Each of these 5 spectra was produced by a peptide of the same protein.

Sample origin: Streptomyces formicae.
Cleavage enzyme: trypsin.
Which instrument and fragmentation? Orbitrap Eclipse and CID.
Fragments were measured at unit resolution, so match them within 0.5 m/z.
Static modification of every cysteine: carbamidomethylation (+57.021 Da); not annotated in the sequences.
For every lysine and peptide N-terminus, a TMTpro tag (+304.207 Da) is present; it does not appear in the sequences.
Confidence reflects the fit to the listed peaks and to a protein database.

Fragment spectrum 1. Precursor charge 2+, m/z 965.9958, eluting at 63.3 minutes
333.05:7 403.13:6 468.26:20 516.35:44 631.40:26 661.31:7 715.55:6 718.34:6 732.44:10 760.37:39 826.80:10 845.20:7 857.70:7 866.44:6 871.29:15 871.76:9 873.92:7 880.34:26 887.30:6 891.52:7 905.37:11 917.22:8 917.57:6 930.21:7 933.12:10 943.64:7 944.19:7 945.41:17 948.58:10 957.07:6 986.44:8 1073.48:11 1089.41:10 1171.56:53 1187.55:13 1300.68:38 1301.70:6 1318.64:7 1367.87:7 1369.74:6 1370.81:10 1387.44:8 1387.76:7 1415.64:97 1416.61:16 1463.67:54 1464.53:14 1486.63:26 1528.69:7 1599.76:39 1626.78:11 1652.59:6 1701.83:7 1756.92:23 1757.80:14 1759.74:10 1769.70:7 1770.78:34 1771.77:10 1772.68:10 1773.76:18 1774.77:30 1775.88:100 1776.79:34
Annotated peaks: 403.13: y3 +VER | 516.35: y4 +L | 986.44: y8 | 1171.56: y10 +GQ | 1300.68: y11 +E | 1463.67: y12 +Y | 468.26: b1 +Y | 760.37: b3 +YE | 945.41: b5 +GQ | 1073.48: b6 +Q | 1187.55: b7 +N | 1415.64: b9 +ID | 1528.69: b10 +L | 1756.92: b12 +VE | 917.57: a5 | 1387.76: a9 | 631.40: y5 or b2 | 732.44: a3 or y12²⁺ | 957.07: precursor-H2O²⁺ | 1301.70: y11 13C | 1416.61: b9 13C | 1464.53: y12 13C | 1757.80: b12 13C
Top hit: YYEGQQNIDLVER
P(correct): 99%

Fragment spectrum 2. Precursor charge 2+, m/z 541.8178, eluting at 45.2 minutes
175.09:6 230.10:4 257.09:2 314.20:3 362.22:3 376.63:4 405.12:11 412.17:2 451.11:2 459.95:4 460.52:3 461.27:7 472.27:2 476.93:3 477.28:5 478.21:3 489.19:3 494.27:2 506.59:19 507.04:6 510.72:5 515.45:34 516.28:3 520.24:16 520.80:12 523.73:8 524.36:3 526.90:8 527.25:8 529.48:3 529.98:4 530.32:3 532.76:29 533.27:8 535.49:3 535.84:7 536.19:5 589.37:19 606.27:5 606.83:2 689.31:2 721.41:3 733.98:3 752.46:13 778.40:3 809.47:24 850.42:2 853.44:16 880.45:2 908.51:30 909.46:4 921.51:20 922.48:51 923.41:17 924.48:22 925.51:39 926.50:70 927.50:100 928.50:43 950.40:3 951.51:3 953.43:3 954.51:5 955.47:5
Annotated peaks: 175.09: y1 +R | 494.27: y4 +YGV | 721.41: y6 +VQ | 362.22: b1 +G | 461.27: b2 +V | 589.37: b3 +Q | 752.46: b4 +Y | 809.47: b5 +G | 908.51: b6 +V | 314.20: y3-NH3 | 477.28: y4-NH3 | 532.76: precursor-H2O²⁺ | 909.46: b6 13C
Top hit: GVQYGVR
P(correct): 99%

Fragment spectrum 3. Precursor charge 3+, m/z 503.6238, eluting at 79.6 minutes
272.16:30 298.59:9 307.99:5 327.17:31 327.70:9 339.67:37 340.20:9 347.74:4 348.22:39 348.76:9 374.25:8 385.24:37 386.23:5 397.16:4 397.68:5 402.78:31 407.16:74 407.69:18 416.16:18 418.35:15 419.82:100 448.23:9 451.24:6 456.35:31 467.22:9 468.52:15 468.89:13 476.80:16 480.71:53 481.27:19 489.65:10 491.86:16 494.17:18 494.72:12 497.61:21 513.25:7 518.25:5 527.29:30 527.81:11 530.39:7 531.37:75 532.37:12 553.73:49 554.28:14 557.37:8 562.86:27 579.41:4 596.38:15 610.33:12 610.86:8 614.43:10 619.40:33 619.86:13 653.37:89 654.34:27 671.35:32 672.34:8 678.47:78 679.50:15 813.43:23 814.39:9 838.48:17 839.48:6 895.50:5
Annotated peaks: 272.16: y2 +PR | 385.24: y3 +L | 456.35: y4 +A | 557.37: y5 +T | 614.43: y6 +G | 307.99: y6²⁺ | 671.35: y7 +G | 416.16: y8²⁺ +C | 489.65: y9²⁺ +F | 418.35: b1 +L | 531.37: b2 +I | 678.47: b3 +F | 838.48: b4 +C | 895.50: b5 +G | 448.23: b5²⁺ | 476.80: b6²⁺ +G | 527.29: b7²⁺ +T | 562.86: b8²⁺ +A | 619.40: b9²⁺ +L | 596.38: y6-H2O | 813.43: y8-H2O | 518.25: b7-H2O²⁺ | 610.33: b9-H2O²⁺ | 497.61: precursor-H2O³⁺ | 386.23: y3 13C | 532.37: b2 13C | 672.34: y7 13C | 679.50: b3 13C | 814.39: y8-H2O 13C | 839.48: b4 13C
Top hit: LIFCGGTALPR
P(correct): 99%

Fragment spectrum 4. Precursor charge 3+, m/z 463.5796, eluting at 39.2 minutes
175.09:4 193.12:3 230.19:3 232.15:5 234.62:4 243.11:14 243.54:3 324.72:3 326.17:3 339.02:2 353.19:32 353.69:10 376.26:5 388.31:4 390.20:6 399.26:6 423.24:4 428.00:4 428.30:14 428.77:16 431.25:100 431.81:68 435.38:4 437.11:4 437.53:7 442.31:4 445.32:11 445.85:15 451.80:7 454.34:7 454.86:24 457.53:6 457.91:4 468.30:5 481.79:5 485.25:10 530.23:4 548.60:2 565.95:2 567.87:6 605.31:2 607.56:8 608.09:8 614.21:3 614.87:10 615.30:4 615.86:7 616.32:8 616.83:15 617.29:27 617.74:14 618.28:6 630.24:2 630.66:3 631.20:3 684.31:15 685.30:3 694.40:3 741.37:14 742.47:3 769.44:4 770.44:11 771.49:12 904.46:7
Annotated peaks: 175.09: y1 +R | 388.31: y3 +GR | 485.25: y4 +P | 243.11: y4²⁺ | 324.72: y5²⁺ +Y | 353.19: y6²⁺ +G | 468.30: b1 +Y | 684.31: b3 +SE | 741.37: b4 +G | 904.46: b5 +Y | 685.30: b3 13C | 742.47: b4 13C
Top hit: YSEGYPGRR
P(correct): 99%

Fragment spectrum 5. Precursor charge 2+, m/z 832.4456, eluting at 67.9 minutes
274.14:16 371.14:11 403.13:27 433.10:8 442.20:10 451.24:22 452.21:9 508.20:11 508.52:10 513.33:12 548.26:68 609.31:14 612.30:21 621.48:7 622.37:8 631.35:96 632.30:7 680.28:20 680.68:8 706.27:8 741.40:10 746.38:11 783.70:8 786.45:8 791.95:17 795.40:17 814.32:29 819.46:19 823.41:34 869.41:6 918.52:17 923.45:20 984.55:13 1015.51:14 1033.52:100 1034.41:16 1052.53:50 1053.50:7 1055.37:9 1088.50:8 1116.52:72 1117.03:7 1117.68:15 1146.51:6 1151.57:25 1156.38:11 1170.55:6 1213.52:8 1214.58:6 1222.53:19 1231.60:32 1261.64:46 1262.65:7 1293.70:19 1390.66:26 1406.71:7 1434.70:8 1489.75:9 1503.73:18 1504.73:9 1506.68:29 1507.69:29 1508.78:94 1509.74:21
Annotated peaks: 274.14: y2 +VR | 403.13: y3 +E | 631.35: y5 +LD | 746.38: y6 +D | 1015.51: y9 +GLV | 508.20: y9²⁺ | 1116.52: y10 +T | 1231.60: y11 +D | 548.26: b2 +QD | 706.27: b4 +TG | 819.46: b5 +L | 918.52: b6 +V | 1033.52: b7 +D | 1146.51: b8 +L | 1261.64: b9 +D | 1390.66: b10 +E | 1489.75: b11 +V | 1213.52: y11-H2O | 621.48: a3 | 823.41: precursor-H2O²⁺ | 1034.41: b7 13C | 1262.65: b9 13C
Top hit: QDTGLVDLDEVR
P(correct): 99%

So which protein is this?
Serine hydroxymethyltransferase (glyA, A0A291QEP3).

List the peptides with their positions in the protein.
YSEGYPGRR (65-73), YYEGQQNIDLVER (74-86), GVQYGVR (152-158), QDTGLVDLDEVR (159-170), LIFCGGTALPR (180-190).

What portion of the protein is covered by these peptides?
covered=52; length=431 residues; coverage=12%